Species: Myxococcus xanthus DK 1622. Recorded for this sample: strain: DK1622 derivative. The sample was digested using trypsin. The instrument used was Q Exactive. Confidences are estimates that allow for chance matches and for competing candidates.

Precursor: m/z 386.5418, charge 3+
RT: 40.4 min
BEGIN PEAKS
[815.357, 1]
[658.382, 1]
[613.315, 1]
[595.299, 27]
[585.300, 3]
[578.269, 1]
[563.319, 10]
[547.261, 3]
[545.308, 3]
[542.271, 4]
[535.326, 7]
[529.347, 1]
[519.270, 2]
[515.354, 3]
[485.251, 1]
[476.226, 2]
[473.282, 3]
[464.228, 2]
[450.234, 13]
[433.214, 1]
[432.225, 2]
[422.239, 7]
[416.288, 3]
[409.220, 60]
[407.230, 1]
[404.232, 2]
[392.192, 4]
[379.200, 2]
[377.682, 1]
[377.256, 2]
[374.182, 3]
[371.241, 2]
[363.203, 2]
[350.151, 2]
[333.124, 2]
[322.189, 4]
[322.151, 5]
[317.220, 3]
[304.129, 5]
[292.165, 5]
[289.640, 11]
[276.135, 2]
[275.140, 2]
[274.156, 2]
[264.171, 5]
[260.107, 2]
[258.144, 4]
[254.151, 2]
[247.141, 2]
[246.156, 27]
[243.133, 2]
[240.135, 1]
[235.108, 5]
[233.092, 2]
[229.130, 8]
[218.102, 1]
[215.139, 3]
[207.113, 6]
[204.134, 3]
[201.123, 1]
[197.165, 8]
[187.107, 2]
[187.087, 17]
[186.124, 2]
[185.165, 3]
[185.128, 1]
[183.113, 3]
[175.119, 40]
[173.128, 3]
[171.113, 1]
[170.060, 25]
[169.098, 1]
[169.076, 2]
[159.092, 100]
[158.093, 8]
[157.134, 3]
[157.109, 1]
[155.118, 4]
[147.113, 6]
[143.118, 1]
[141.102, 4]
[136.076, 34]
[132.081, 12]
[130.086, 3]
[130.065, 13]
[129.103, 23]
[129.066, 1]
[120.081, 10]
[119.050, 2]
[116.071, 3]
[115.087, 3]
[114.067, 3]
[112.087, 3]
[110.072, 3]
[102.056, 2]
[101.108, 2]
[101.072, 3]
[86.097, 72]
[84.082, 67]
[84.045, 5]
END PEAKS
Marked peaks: [(84.08, "imm K-NH3"), (86.10, "imm L/I"), (101.11, "a1"), (112.09, "imm R-NH3"), (136.08, "imm Y"), (157.11, "y1-H2O"), (157.13, "internal AL-CO"), (158.09, "y1-NH3"), (159.09, "imm W"), (175.12, "y1"), (185.13, "internal AL"), (207.11, "internal YA-CO"), (229.13, "y2-NH3"), (235.11, "internal YA"), (246.16, "y2"), (264.17, "a2"), (274.16, "b2-H2O"), (275.14, "b2-NH3"), (289.64, "y4-NH3(2+)"), (292.17, "b2"), (350.15, "internal WY"), (379.20, "b3"), (392.19, "y3-NH3"), (409.22, "y3"), (422.24, "a4"), (432.23, "b4-H2O"), (450.23, "b4"), (535.33, "a5"), (545.31, "b5-H2O"), (563.32, "b5"), (578.27, "y4-NH3"), (595.30, "y4")]
Candidates, best first:
* KYSALWYAR - 0.99
Theoretical neutral mass: 1156.6029 Da; Precursor mass error: +0.6 ppm; Matched intensity: 68%; Bond coverage: 7 of 8; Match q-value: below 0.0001; Protein: Acyl-CoA dehydrogenase (MXAN_4671, Q1D3D6); Organism: Myxococcus xanthus; Neutral mass: 1156.604 Da